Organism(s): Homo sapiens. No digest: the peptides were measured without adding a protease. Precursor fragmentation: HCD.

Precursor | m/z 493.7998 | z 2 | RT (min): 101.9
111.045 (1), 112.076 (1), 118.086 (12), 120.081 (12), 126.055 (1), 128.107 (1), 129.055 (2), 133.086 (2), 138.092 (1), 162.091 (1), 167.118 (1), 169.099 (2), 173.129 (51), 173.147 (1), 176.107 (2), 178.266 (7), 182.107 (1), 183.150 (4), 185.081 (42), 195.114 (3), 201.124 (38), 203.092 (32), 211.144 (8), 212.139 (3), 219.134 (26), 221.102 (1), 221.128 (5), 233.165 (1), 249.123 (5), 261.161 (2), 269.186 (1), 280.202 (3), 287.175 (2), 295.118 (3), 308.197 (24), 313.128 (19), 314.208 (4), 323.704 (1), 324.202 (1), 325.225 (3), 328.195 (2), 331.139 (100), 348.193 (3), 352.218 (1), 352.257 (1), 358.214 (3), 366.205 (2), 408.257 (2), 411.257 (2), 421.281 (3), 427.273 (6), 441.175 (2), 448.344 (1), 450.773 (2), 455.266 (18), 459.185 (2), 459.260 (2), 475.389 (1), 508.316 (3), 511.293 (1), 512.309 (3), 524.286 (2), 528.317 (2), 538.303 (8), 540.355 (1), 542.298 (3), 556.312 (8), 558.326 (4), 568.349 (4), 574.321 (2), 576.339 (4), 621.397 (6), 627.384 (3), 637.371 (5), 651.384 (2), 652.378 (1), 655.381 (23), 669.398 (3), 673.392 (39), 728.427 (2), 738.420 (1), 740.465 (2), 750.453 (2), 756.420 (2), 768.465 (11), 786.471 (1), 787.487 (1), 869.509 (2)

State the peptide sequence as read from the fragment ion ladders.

A neutral mass of 985.585 Da follows from the precursor at m/z 493.7998 with charge 2+.

From the C-terminus, the y series, with water plus one proton (19.018) as its origin:
y1 118.086: +99.068 = V
y2 219.134: +101.048 = T
y3 366.205: +147.071 = F
y5 576.339: +210.134 = a gap that fits L/I + P (order open)
y6 673.392: +97.053 = P
y7 786.471: +113.079 = L/I
Final y -> MH+: 200.12 = a gap that fits L/I + S, or T + V (order open)

Start at 1.007 (a proton) and follow the b series from the N-terminus:
b2 201.124: +200.117 = a gap that fits L/I + S, or T + V (order open)
b3 314.208: +113.084 = L/I
b4 411.257: +97.049 = P
b5 508.316: +97.059 = P
b6 621.397: +113.081 = L/I
b7 768.465: +147.068 = F
b8 869.509: +101.044 = T
From the end of the b ladder to the whole peptide (MH+, less water): 99.07 = V

Combined: {200.117}LPPLFTV. These steps give only the mass of each gap. Each L may be isoleucine.

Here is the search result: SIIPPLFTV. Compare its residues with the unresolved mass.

SI accounts for the 200.117 gap (calc. 200.116).
Calculated mass 985.585 Da; observed 985.585 Da.

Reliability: 0.99
Fragment annotation:
118.086: y1
120.081: imm. F
173.129: a2
201.124: b2
219.134: y2
308.197: internal IPP
314.208: b3
348.193: y3-H2O
358.214: internal PLF
366.205: y3
411.257: b4
421.281: internal IIPP
455.266: internal PPLF
459.260: internal PLFT
508.316: b5
556.312: internal PPLFT
558.326: y5-H2O
576.339: y5
621.397: b6
655.381: y6-H2O
673.392: y6
750.453: b7-H2O
768.465: b7
786.471: y7
869.509: b8